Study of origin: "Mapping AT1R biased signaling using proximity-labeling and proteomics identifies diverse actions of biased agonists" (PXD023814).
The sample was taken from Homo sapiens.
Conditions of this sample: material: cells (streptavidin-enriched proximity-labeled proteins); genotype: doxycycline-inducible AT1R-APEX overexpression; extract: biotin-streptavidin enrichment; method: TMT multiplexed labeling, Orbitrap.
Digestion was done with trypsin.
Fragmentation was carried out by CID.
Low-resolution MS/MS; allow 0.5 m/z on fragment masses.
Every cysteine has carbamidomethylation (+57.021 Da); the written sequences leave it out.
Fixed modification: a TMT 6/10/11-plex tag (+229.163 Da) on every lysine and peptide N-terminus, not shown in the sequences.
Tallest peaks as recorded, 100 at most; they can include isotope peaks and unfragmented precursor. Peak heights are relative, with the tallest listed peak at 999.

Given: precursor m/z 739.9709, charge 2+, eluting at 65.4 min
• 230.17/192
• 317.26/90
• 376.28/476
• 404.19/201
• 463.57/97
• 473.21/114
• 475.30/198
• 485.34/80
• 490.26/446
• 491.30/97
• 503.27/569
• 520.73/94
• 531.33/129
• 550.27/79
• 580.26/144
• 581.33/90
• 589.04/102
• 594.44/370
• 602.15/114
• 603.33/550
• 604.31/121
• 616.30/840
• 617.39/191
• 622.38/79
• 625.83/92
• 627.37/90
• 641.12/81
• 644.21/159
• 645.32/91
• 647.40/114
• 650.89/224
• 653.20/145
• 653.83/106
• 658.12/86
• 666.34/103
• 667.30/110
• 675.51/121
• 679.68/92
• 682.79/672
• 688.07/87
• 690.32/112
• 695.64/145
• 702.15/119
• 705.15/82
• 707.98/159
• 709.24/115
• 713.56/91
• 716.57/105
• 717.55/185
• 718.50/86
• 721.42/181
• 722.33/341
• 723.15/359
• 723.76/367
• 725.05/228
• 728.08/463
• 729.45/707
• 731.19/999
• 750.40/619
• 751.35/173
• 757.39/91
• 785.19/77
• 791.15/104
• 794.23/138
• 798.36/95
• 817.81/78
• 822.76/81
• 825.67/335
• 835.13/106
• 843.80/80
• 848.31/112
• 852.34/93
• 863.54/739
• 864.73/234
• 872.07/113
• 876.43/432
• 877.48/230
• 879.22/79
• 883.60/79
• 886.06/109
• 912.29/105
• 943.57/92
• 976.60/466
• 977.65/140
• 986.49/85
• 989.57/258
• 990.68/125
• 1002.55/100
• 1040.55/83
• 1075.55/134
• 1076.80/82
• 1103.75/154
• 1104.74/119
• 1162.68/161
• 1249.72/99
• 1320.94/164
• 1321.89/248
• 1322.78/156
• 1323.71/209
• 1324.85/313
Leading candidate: SSVILFLNK
Est. probability: 99%
Close rivals: none close
Theoretical neutral mass: 1477.9274 Da | Precursor error: -0.1 ppm | Share of listed intensity explained: 47% | Cleavages seen: 8 of 8 | Order not fixed by the main ion series: none
Ion assignments: 317.26 b1+, 376.28 y1+ or a2+, 404.19 b2+, 473.21 y2-NH3+, 475.30 a3+, 485.34 b3-H2O+, 490.26 y2+, 491.30 y2+ M+1, 503.27 b3+, 603.33 y3+, 604.31 y3+ M+1, 616.30 b4+, 617.39 b4+ M+1, 729.45 b5+, 731.19 parent-H2O++, 750.40 y4+, 751.35 y4+ M+1, 863.54 y5+, 864.73 y5+ M+1, 876.43 b6+, 877.48 b6+ M+1, 976.60 y6+, 977.65 y6+ M+1, 989.57 b7+, 990.68 b7+ M+1, 1103.75 b8+, 1104.74 b8+ M+1, 1162.68 y8+